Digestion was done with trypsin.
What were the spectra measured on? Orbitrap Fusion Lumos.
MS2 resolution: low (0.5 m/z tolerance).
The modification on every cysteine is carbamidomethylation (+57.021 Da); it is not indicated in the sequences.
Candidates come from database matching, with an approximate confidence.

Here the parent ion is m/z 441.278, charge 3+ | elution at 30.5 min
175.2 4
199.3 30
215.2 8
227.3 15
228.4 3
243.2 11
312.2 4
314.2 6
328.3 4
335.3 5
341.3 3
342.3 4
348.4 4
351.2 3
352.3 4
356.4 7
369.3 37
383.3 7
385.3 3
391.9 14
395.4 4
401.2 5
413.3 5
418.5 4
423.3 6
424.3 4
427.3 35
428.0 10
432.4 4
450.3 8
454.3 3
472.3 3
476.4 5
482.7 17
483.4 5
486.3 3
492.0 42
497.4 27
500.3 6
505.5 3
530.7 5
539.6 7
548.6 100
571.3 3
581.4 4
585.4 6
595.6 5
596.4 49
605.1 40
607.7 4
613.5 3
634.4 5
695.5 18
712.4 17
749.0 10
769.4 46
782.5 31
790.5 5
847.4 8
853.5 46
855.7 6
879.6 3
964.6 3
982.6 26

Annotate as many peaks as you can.
  175.2 y1
  369.3 y3
  497.4 y4
  596.4 y5
  695.5 y6
  348.4 y6 2+
  782.5 y7
  391.9 y7 2+
  853.5 y8
  427.3 y8 2+
  982.6 y9
  492.0 y9 2+
  548.6 y10 2+
  605.1 y11 2+
  227.3 b2
  314.2 b6 2+
  413.3 b8 2+
  351.2 y3-H2O
  964.6 y9-H2O
  199.3 a2
  312.2 a3

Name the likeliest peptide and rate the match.
* ILLEASVVKPPR (high, 99%)